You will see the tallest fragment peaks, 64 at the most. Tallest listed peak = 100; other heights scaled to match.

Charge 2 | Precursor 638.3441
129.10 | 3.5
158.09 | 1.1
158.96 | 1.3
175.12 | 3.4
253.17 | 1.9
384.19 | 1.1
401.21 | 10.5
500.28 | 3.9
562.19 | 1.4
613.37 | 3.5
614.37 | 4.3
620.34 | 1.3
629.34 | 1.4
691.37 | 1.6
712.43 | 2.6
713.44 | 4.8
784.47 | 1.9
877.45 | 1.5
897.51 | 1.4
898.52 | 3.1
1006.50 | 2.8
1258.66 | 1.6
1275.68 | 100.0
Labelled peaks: y1 = 175.12 | y6 = 620.34 | y7 = 691.37 | y8 = 877.45 | y9 = 1006.50 | y1-NH3 = 158.09 | b2-NH3 = 253.17 | p-H2O++ = 629.34 | p = 1275.68
Proposed sequence: LREWASTLSGR
Probability: 90%
Competing matches: nothing close
Precursor error: +0.4 ppm
Explained intensity: 72%
Bonds covered: 5 of 10
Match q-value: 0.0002
Protein: Archaeal thermosome (thsA, A0A060HVX6)
Position in protein: 426-436
Organism: Nitrososphaera viennensis
Neutral mass: 1274.674 Da
Order not fixed by the main ion series: L1-R2, S6-G10

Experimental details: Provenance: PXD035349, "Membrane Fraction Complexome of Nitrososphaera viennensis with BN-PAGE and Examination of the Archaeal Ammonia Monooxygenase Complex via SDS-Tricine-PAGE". The analysed material came from Nitrososphaera viennensis EN76. Sample conditions: strain: EN76; material: membrane fraction; medium: freshwater medium with ammonium chloride and pyruvate; setting: continuous bioreactor culture; extract: n-dodecyl-beta-D-maltoside solubilised membrane proteins, gel bands. Protein cleavage by trypsin. Tandem mass spectra were obtained on Q Exactive HF. Where isotope peaks gave a fragment's charge, it was converted to its singly charged m/z.